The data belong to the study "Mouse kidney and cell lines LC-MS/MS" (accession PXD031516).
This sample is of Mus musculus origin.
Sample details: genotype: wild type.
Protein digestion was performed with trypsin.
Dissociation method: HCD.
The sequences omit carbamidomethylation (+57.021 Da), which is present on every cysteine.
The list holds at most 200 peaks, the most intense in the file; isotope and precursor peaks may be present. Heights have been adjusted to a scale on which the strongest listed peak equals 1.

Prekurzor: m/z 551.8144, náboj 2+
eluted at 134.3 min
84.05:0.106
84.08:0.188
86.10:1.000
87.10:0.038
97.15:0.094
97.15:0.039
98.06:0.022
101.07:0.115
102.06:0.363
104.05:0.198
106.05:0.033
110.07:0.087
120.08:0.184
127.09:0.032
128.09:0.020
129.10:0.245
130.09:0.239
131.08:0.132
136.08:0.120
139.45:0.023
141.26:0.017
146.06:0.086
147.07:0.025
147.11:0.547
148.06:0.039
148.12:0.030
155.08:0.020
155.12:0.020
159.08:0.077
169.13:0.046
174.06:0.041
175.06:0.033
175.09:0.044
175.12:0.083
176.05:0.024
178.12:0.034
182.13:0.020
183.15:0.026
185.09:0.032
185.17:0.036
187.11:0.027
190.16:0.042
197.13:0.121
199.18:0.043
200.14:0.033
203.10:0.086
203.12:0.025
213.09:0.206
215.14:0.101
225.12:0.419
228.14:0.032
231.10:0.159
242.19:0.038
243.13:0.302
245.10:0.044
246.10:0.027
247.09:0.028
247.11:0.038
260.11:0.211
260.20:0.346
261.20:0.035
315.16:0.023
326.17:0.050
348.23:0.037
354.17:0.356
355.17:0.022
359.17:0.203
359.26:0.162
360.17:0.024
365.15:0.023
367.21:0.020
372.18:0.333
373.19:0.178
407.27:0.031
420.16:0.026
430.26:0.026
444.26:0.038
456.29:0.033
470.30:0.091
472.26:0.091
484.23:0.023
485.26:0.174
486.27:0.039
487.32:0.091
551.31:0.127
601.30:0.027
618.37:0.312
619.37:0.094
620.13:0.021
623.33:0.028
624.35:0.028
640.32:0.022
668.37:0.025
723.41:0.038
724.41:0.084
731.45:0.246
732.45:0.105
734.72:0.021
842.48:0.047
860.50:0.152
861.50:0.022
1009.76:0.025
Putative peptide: [+27.9949]-ITELMQVLK 90%
PTMs: formylation on the N-terminus | Mass error: +3.5 ppm | Explained intensity: 73% | Backbone bonds with an ion: 7 of 8
Interpreted peaks: 84.05: imm(E-H2O); 84.08: imm(K-NH3); 86.10: imm(L/I); 87.10: imm(L/I) isotope; 101.07: imm(Q); 102.06: imm(E); 104.05: imm(M); 129.10: y1-H2O; 130.09: y1-NH3; 147.11: y1; 148.12: y1 isotope; 200.14: internal-QV-CO; 203.10: internal-TE-CO; 213.09: internal-TE-H2O; 215.14: a2; 225.12: b2-H2O; 228.14: internal-QV; 231.10: internal-TE; 242.19: y2-H2O; 243.13: b2; 260.11: internal-MQ; 260.20: y2; 261.20: y2 isotope; 354.17: b3-H2O; 355.17: b3-H2O isotope; 359.17: internal-MQV; 359.26: y3; 372.18: b3; 470.30: y4-NH3; 472.26: internal-LMQV; 485.26: b4; 486.27: b4 isotope; 487.32: y4; 618.37: y5; 619.37: y5 isotope; 731.45: y6; 732.45: y6 isotope; 842.48: y7-H2O; 860.50: y7; 861.50: y7 isotope